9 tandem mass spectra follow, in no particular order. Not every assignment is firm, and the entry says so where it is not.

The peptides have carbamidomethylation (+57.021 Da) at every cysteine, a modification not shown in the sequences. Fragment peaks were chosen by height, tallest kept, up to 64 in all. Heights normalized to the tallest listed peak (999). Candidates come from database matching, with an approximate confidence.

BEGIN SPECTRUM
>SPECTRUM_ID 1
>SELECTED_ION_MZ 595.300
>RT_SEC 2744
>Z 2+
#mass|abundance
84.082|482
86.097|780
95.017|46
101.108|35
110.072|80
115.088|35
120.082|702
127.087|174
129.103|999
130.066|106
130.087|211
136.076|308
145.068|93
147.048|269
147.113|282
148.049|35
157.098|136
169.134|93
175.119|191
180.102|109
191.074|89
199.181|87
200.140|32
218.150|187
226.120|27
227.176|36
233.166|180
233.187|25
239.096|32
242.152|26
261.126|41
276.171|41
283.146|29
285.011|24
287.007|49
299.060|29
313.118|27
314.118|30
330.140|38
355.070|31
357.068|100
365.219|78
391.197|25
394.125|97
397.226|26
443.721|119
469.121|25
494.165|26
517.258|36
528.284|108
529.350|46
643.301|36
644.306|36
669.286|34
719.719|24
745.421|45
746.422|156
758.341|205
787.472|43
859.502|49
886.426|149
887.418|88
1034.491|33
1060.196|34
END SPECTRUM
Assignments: 84.082 is immonium K-NH3, 86.097 is immonium L/I, 101.108 is immonium K, 120.082 is immonium F, 129.103 is a1, 130.087 is y1-NH3, 136.076 is immonium Y, 147.113 is y1, 157.098 is b1, 200.140 is y2-H2O, 218.150 is y2, 276.171 is a2, 365.219 is y3, 391.197 is internal-FKD, 394.125 is internal-DDY, 443.721 is y7++, 517.258 is y8++, 528.284 is y4, 644.306 is b5-H2O, 758.341 is y6, 886.426 is y7
Best candidate: [Carbamyl]-LFKDDYFAK, probability 99%
PTMs: carbamylation on the N-terminus
Elemental formula: C57H80N12O16
Calculated monoisotopic mass: 1188.5815 Da

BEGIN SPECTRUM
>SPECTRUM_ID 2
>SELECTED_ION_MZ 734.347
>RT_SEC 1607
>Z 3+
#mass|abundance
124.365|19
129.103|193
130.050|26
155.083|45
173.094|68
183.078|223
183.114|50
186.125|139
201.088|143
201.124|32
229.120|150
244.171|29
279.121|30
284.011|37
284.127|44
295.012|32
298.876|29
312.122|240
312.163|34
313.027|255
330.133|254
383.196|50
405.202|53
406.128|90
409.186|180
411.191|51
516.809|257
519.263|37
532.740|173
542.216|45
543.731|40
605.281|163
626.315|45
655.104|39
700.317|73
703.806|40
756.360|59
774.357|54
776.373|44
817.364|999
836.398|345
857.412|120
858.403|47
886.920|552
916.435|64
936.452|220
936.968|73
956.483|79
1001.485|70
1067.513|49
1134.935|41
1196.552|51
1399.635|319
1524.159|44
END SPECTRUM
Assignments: 129.103 is y1-H2O, 173.094 is a2, 183.078 is b2-H2O, 183.114 is internal-VT-H2O, 186.125 is internal-GK, 201.088 is b2, 201.124 is internal-VT, 229.120 is internal-EV, 284.127 is internal-PDA, 312.122 is b3-H2O, 330.133 is b3, 383.196 is internal-VPDA, 405.202 is y3, 409.186 is y7++, 411.191 is b4-H2O, 542.216 is internal-PDAEE, 605.281 is y5, 700.317 is y12++, 817.364 is y7, 836.398 is y15++, 886.920 is y16++, 916.435 is y8, 936.452 is y17++, 1399.635 is y12
Best candidate: EAEVTSGKPEQEVPDAEEEK, probability 90%
PTMs: none
Elemental formula: C91H145N23O40
Calculated monoisotopic mass: 2200.0019 Da

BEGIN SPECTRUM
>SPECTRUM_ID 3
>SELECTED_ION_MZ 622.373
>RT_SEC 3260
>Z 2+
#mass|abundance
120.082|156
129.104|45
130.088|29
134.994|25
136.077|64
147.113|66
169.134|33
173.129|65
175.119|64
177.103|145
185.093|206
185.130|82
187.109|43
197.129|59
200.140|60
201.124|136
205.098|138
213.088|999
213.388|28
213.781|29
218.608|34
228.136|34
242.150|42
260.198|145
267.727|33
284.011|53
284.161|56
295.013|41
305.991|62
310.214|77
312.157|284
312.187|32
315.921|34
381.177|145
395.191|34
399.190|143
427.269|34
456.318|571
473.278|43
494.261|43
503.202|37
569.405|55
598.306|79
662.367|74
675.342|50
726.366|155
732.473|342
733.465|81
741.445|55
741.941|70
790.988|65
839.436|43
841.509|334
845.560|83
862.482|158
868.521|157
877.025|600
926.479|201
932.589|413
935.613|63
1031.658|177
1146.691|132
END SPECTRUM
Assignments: 129.104 is y1-H2O, 130.088 is y1-NH3, 136.077 is immonium Y, 147.113 is y1, 169.134 is internal-PV-CO, 173.129 is internal-SI-CO, 185.093 is a2, 187.109 is internal-VS, 197.129 is internal-PV, 201.124 is internal-SI, 213.088 is b2, 260.198 is y2, 284.161 is a3, 310.214 is internal-LPV, 312.157 is b3, 381.177 is b4-H2O, 399.190 is b4, 456.318 is y4, 473.278 is internal-YLPV, 494.261 is b5-H2O, 569.405 is y5, 675.342 is b6, 732.473 is y6, 845.560 is y7, 932.589 is y8, 1031.658 is y9, 1146.691 is y10
Best candidate: PDVSIYLPVLK, probability 99%
PTMs: none
Elemental formula: C60H98N12O16
Calculated monoisotopic mass: 1242.7224 Da

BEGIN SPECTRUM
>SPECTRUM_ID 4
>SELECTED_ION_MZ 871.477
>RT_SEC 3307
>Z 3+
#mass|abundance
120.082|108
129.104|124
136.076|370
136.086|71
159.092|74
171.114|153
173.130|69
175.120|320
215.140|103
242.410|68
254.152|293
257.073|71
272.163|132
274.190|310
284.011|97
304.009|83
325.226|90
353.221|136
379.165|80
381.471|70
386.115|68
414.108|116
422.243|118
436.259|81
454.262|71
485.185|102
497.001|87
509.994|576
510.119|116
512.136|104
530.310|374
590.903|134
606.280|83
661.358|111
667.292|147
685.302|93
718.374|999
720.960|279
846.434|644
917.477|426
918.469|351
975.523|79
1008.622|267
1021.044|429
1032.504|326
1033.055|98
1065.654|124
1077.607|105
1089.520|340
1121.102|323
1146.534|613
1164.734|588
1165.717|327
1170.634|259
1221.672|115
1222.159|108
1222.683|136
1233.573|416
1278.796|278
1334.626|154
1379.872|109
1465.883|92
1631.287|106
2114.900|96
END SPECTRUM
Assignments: 171.114 is internal-LG, 175.120 is y1, 215.140 is internal-TL, 254.152 is internal-TLG-H2O, 272.163 is internal-TLG, 274.190 is y2, 530.310 is y5, 661.358 is y6, 718.374 is y7, 846.434 is y8, 917.477 is y9, 1032.504 is y10, 1033.055 is b22-H2O++, 1089.520 is y11, 1146.534 is y12, 1233.573 is y13, 1334.626 is y14, 1379.872 is b14
Best candidate: [Acetyl]-AKTLGIGKAIAVLTSGGDAQGMNAAVR, probability 85%
PTMs: acetylation on the N-terminus
Elemental formula: C111H194N34O36S
Calculated monoisotopic mass: 2611.4116 Da

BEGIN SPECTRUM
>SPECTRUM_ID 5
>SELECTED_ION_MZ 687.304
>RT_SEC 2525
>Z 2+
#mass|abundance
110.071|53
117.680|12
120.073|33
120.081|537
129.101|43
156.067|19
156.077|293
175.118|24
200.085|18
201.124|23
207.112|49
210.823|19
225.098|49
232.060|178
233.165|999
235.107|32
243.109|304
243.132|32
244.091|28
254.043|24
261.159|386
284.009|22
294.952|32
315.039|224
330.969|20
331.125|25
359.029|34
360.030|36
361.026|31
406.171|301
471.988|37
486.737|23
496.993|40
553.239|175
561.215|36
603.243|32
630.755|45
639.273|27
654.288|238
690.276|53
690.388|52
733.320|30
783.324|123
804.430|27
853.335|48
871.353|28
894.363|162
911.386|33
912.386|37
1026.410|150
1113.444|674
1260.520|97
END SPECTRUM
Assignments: 110.071 is immonium H, 120.081 is immonium F, 156.077 is y1, 207.112 is internal-FS-CO, 225.098 is y2-H2O, 233.165 is a2, 235.107 is internal-FS, 243.109 is y2, 244.091 is internal-DQ, 261.159 is b2, 331.125 is internal-SDQ, 406.171 is y3, 553.239 is y4, 630.755 is y10++, 654.288 is y5, 783.324 is y6, 894.363 is y7-NH3, 911.386 is y7, 912.386 is y7 M+1, 1026.410 is y8, 1113.444 is y9, 1260.520 is y10
Best candidate: IFSDQETFYSH, probability 99%
PTMs: none
Elemental formula: C63H84N14O21
Calculated monoisotopic mass: 1372.5935 Da

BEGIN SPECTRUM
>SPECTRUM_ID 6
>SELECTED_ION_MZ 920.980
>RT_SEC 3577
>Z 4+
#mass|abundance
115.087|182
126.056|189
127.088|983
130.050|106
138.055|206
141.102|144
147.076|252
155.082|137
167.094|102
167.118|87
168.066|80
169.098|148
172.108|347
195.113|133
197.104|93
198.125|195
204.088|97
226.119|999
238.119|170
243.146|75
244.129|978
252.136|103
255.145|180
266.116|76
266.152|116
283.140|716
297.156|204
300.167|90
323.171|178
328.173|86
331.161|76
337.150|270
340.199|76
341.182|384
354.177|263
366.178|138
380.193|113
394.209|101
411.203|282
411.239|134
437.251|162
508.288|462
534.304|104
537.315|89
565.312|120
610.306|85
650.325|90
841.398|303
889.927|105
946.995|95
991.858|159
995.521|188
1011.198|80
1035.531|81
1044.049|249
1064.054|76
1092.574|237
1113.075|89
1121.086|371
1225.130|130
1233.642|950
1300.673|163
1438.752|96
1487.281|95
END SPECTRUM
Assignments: 130.050 is y1-NH3, 147.076 is y1, 226.119 is y2-H2O, 244.129 is y2, 252.136 is internal-GPP, 266.152 is internal-APP, 283.140 is internal-PQG, 297.156 is internal-PQA, 323.171 is y3-H2O, 341.182 is y3, 354.177 is internal-PQQ, 380.193 is internal-PQGP, 394.209 is internal-PQAP, 650.325 is internal-PQQPQA, 946.995 is y18++, 995.521 is y19++, 1035.531 is y20-NH3++, 1044.049 is y20++, 1092.574 is y21++, 1121.086 is y22++, 1225.130 is y24-NH3++, 1233.642 is y24++, 1300.673 is y12
Best candidate: NPQQPQAPPAGKPQGPPPPPQGGRPPRPAQGQQPPQ isolated at M+1, probability 85%
PTMs: none
Elemental formula: C161H251N53O47
Calculated monoisotopic mass: 3678.8880 Da

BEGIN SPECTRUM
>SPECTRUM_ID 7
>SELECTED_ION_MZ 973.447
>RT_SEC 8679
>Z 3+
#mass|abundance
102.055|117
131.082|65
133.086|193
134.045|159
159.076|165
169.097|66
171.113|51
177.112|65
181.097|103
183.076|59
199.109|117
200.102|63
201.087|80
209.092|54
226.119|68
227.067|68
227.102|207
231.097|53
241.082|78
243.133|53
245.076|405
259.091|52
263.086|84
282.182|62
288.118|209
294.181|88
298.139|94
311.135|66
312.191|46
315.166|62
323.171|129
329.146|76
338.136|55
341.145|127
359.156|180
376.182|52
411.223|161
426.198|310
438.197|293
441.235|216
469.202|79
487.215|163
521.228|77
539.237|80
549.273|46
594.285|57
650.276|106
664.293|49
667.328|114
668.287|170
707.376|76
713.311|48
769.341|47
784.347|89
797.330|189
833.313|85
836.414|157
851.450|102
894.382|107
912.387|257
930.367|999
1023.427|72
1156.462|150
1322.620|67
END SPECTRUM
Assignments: 102.055 is immonium E, 131.082 is a2, 134.045 is y1, 159.076 is b2, 245.076 is y2-H2O, 263.086 is y2, 282.182 is internal-PAL, 288.118 is b3, 294.181 is internal-PTL-H2O, 298.139 is internal-PEA, 311.135 is internal-EAQ-H2O, 312.191 is internal-PTL, 323.171 is internal-PPQ, 329.146 is internal-EAQ, 341.145 is b4-H2O, 359.156 is b4, 411.223 is internal-PALE, 426.198 is internal-EAQP, 438.197 is internal-PPQD, 441.235 is internal-LEPT, 469.202 is b5-H2O, 487.215 is b5, 594.285 is internal-PEAQPA, 664.293 is internal-PEPPQD, 667.328 is internal-PTLEPE, 668.287 is internal-PPQDTE, 713.311 is b7, 784.347 is b8, 833.313 is y7, 930.367 is y8, 1156.462 is y10, 1322.620 is b13
Best candidate: SAEAQPEAQPALEPTLEPEPPQDTEED, probability 90%
PTMs: none
Elemental formula: C123H188N30O52
Calculated monoisotopic mass: 2917.2989 Da

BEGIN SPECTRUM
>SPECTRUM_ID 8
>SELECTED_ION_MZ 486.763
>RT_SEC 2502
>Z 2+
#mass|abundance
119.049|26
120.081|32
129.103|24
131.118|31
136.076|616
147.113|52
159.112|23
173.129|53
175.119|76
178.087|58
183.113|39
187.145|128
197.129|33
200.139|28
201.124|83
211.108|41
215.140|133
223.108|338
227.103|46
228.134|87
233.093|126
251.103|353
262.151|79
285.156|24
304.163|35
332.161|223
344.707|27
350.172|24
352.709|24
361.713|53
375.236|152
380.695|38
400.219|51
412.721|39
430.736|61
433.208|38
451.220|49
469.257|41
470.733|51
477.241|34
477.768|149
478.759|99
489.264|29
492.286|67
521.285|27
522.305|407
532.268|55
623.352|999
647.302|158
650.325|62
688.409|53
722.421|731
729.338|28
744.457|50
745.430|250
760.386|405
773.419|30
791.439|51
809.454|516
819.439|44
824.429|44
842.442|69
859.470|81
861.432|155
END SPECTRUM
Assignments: 120.081 is immonium F, 175.119 is y1, 304.163 is y2, 477.768 is prec-H2O++
Best candidate: LHVTFAER, probability 30%

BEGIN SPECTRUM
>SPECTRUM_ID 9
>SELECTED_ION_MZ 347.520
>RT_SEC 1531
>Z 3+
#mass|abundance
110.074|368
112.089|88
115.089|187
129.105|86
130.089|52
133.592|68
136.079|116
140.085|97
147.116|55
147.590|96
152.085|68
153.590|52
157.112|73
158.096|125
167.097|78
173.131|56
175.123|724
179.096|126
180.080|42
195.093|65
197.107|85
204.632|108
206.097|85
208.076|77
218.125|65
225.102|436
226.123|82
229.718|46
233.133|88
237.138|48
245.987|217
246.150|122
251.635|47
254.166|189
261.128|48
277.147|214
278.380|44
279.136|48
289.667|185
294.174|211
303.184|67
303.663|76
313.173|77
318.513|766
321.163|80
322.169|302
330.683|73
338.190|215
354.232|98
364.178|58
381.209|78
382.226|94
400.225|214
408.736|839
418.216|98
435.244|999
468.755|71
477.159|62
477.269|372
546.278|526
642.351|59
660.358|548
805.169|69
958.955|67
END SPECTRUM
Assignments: 110.074 is immonium H, 112.089 is immonium R-NH3, 136.079 is immonium Y, 157.112 is y1-H2O, 158.096 is y1-NH3, 175.123 is y1, 197.107 is a2, 218.125 is y3++, 225.102 is b2, 303.663 is b5++, 318.513 is y7+++, 321.163 is y2-NH3, 322.169 is y5-NH3++, 330.683 is y5++, 338.190 is y2, 364.178 is b3-NH3, 381.209 is b3, 400.225 is y6-NH3++, 408.736 is y6++, 418.216 is y3-NH3, 435.244 is y3, 468.755 is y7-NH3++, 477.269 is y7++, 546.278 is y4-NH3, 660.358 is y5
Best candidate: SHRPQPYR, probability 90%
PTMs: none
Elemental formula: C45H69N17O12
Calculated monoisotopic mass: 1039.5312 Da

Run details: Organism(s): Homo sapiens. Fragmentation = HCD.